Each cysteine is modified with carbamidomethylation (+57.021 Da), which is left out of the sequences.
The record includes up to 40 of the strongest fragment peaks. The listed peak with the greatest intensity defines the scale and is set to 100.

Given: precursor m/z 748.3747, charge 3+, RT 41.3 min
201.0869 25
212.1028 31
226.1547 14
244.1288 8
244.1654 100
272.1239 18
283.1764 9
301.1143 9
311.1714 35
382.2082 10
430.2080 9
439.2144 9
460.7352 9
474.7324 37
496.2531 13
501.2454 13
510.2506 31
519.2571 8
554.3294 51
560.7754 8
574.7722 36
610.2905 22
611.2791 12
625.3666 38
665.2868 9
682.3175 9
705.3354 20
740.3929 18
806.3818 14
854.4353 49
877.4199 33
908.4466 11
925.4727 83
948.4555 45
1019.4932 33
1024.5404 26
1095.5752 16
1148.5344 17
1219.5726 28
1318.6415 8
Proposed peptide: FGDKAWTAAAEAVANDAPNVPK 99%
Mods: none; Calculated monoisotopic mass: 2242.1018 Da; Precursor mass error: +0.2 ppm; Bonds covered: 14 of 21; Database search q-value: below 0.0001; Measured neutral mass: 2242.102 Da
Peak assignments:
244.1654  y2 +PK
554.3294  y5 +PNV
625.3666  y6 +A
740.3929  y7 +D
854.4353  y8 +N
925.4727  y9 +A
1024.5404  y10 +V
1095.5752  y11 +A
519.2571  b5
705.3354  b6 +W
806.3818  b7 +T
877.4199  b8 +A
439.2144  b8++
948.4555  b9 +A
474.7324  b9++
1019.4932  b10 +A
510.2506  b10++
1148.5344  b11 +E
574.7722  b11++
1219.5726  b12 +A
610.2905  b12++
1318.6415  b13 +V
226.1547  y2-H2O
908.4466  y9-NH3
430.2080  b4-H2O
501.2454  b5-H2O
201.0869  int(AE)
212.1028  int(PN)
244.1288  int(DK)
272.1239  int(AAE)
301.1143  int(AND)
311.1714  int(PNV)
382.2082  int(APNV)

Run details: The sample comes from Thermochaetoides thermophila. Sample details: material: purified mitochondrial complex I. Digestion: trypsin. Acquisition: HCD on Orbitrap Fusion Lumos.